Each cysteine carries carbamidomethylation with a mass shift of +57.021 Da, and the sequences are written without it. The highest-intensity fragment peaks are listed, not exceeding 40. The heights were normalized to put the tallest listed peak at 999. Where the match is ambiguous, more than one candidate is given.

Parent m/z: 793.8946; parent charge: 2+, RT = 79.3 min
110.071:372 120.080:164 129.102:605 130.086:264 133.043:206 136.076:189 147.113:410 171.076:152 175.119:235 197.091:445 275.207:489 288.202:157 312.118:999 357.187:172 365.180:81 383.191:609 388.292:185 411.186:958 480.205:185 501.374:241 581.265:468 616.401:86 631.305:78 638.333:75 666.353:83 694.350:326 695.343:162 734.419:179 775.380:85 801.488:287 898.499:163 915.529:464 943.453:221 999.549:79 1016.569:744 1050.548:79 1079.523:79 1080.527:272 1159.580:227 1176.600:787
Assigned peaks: 147.113 y1 +K; 275.207 y2 +K; 388.292 y3 +I; 501.374 y4 +L; 616.401 y5 +D; 801.488 y7 +GQ; 915.529 y8 +N; 1016.569 y9 +T; 1176.600 y10 +C; 638.333 y11 2+ +V; 197.091 b2 +VN(-17.03); 312.118 b3 +D; 411.186 b4 +V; 129.102 y1-H2O; 130.086 y1-NH3; 898.499 y8-NH3; 999.549 y9-NH3; 1159.580 y10-NH3; 383.191 a4; 133.043 Imm-C(cam)
Candidate sequences: {"VN(-17.03)DVCTNGQDLIKK": "75%", "none of these": "25%"}
Precursor neutral mass: 1585.775 Da

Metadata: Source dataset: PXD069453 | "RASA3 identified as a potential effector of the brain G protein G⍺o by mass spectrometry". organism=Mus musculus. Experimental condition: material: whole brain lysate immunoprecipitate; treatment: anti-Gαo IP, GDP; dose: 100 µM nucleotide; extract: gel plug in-gel tryptic digest. The peptides result from digestion with trypsin. Fragmentation was carried out by HCD, with Q Exactive Plus as the instrument.